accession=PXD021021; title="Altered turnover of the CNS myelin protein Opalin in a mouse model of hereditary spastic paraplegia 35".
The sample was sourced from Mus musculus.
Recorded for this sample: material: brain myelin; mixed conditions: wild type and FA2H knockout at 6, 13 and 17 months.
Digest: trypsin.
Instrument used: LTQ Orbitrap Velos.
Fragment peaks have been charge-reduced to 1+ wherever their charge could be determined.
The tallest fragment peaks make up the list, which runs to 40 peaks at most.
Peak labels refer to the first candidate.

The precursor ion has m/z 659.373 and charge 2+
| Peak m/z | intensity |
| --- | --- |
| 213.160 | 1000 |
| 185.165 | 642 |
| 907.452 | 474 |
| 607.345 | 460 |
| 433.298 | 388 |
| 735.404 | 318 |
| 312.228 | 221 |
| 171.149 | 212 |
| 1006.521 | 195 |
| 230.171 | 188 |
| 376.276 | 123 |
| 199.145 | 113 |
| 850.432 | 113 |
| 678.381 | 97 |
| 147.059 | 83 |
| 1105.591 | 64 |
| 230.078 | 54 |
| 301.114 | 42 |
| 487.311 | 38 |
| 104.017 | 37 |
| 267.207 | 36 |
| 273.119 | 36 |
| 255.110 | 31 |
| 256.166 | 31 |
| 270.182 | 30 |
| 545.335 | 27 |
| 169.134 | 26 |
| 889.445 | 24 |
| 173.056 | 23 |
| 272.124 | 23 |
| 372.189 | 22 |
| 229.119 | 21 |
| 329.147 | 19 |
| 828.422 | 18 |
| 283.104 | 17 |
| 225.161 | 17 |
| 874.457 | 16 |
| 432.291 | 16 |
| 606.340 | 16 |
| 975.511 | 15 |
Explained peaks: b2 at 213.160 | a2 at 185.165 | y7 at 907.452 | y3 at 607.345 | y2 at 433.298 | y5 at 735.404 | b3 at 312.228 | internal VV-CO at 171.149 | y8 at 1006.521 | tag ion at 230.171 | y1 at 376.276 | internal VV at 199.145 | y6 at 850.432 | y4 at 678.381 | y9 at 1105.591 | internal GDG at 230.078 | internal GDGA at 301.114 | internal VVG at 256.166 | y7-H2O at 889.445 | internal GD at 173.056 | internal VGD at 272.124 | internal VGDG at 329.147
Assignment: LVVVGDGAC(pam)GK(tmt)
Conf.: 99%
Monoisotopic mass: 1316.7325 Da; Intensity explained: 91%; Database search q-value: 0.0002; Organism: Mus musculus; Precursor neutral mass: 1316.731 Da; Residues the ladder does not order: L1-V2